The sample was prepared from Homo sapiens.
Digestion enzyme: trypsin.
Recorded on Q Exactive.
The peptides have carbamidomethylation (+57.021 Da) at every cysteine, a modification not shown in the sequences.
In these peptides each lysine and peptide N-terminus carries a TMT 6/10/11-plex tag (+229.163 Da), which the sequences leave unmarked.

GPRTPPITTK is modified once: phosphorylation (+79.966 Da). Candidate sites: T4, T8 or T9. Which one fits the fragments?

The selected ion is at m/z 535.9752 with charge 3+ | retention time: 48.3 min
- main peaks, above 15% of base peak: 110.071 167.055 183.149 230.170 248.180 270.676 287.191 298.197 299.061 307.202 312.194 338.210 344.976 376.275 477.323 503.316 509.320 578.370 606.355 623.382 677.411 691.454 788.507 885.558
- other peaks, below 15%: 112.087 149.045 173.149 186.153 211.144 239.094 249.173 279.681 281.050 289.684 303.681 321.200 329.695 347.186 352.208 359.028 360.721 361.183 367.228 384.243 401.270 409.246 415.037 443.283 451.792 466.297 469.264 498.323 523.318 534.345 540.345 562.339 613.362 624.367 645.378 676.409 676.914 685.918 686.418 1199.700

The site turns out to be T4: GPRT(+79.97)PPITTK. A modification at T4 accounts for y3 at 578.370, y5 at 788.507 and y6 at 885.558, whereas one at T8 does not. y2 at 477.323, y3 at 578.370 and y5 at 788.507 can be matched with the modification on T4, but not with it on T9.

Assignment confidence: 0.99
Peak assignments: {"imm R-NH3": 112.09, "internal PI-CO": 183.15, "internal PI": 211.14, "whole tag": 230.17, "b3++": 270.68, "b1": 287.19, "b4-H3PO4++": 312.19, "b5-H3PO4++": 360.72, "b4++": 361.18, "y1": 376.28, "b2": 384.24, "b6-H3PO4++": 409.25, "y6++": 443.28, "y2": 477.32, "precursor-H3PO4+++": 503.32, "b3-NH3": 523.32, "b3": 540.35, "y3": 578.37, "b4-H3PO4": 623.38, "y4": 691.45, "y5": 788.51, "y6": 885.56}